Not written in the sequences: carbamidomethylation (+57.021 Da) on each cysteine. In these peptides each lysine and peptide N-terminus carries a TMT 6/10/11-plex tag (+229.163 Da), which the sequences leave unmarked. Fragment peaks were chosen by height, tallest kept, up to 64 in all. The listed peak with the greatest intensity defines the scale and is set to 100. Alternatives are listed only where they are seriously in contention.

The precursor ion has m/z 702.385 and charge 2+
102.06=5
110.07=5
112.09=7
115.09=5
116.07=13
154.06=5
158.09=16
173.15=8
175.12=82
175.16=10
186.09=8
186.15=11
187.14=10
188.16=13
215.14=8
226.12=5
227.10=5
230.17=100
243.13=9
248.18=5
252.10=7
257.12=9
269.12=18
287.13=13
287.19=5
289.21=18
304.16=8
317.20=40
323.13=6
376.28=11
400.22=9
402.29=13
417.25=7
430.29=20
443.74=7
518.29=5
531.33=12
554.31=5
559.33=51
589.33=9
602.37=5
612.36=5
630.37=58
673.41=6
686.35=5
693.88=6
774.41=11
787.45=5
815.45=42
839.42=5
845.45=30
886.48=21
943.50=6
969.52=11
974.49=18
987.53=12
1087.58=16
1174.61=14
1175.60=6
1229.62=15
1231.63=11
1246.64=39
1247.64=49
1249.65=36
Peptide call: SLEAANATLER
Confidence: confident, 99%
Not ruled out: none in contention
PTMs: only the fixed ones | Chemical formula: C56[13C]4H103N16[15N]O21 | Theoretical neutral mass: 1402.7619 Da | Share of listed intensity explained: 68% | Precursor neutral mass: 1402.755 Da
Labelled peaks: 102.06: E immonium | 112.09: R-17 immonium | 158.09: y_1-17 | 175.12: y_1 | 186.09: internal AN | 187.14: internal TL-28 | 215.14: internal TL | 230.17: cleaved tag | 243.13: internal LE | 257.12: internal AAN | 287.13: y_2-17 | 289.21: a_1 | 304.16: y_2 | 317.20: b_1 | 400.22: y_3-17 | 402.29: a_2 | 417.25: y_3 | 430.29: b_2 | 518.29: y_4 | 531.33: a_3 | 559.33: b_3 | 589.33: y_5 | 602.37: a_4 | 612.36: b_4-18 | 630.37: b_4 | 686.35: y_6-17 | 693.88: p-17^2+ | 774.41: y_7 | 787.45: a_6 | 815.45: b_6 | 845.45: y_8 | 886.48: b_7 | 969.52: b_8-18 | 974.49: y_9 | 987.53: b_8 | 1087.58: y_10

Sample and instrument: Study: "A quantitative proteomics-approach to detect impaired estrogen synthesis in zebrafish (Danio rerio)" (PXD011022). The biological material was derived from Danio rerio. Sample details: material: testis; time: 21 days exposure. Protein digestion was performed with trypsin. Measured on Q Exactive.